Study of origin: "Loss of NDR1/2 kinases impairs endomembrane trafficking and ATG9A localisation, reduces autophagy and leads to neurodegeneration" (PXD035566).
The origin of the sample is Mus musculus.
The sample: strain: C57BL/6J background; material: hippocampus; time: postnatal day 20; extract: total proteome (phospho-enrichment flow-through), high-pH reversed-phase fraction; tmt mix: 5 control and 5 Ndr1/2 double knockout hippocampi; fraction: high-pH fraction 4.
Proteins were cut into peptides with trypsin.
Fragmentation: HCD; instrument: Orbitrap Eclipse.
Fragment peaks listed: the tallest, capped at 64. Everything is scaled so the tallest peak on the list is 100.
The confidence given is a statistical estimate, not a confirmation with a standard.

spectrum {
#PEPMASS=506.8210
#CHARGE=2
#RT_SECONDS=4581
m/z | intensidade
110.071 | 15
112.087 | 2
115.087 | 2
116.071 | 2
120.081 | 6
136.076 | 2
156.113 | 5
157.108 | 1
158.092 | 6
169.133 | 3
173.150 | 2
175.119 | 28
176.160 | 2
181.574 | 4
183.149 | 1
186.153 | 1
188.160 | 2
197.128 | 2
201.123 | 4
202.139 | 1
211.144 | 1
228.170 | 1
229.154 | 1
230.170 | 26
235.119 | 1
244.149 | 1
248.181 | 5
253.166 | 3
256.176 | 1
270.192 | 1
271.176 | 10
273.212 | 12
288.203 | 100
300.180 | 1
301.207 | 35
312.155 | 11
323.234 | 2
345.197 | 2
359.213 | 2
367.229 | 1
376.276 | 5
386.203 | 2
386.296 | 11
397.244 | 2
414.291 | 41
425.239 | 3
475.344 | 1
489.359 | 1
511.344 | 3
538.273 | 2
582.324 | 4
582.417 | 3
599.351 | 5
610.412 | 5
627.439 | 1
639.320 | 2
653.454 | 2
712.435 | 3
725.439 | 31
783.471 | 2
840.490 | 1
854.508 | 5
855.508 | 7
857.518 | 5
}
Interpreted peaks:
175.119  y1 +R
288.203  y2 +L
599.351  y5 +PVD
300.180  y5++
712.435  y6 +I
301.207  b1 +(+229.16)-A
414.291  b2 +I
511.344  b3 +P
610.412  b4 +V
725.439  b5 +D
157.108  y1-H2O
158.092  y1-NH3
270.192  y2-H2O
271.176  y2-NH3
386.203  y3-NH3
582.324  y5-NH3
273.212  a1
386.296  a2
582.417  a4
169.133  internal-PV-CO
183.149  internal-IP-CO
197.128  internal-PV
211.144  internal-IP
312.155  internal-PVD
425.239  internal-IPVD
112.087  Imm-R-NH3
230.170  tag ion
Hits:
- (+229.16)-AIPVDLR (prob. 80%)
- (+229.16)-ALPVDLR (prob. 15%)
Mass alone cannot separate the I and L versions.
Observed mass: 1011.627 Da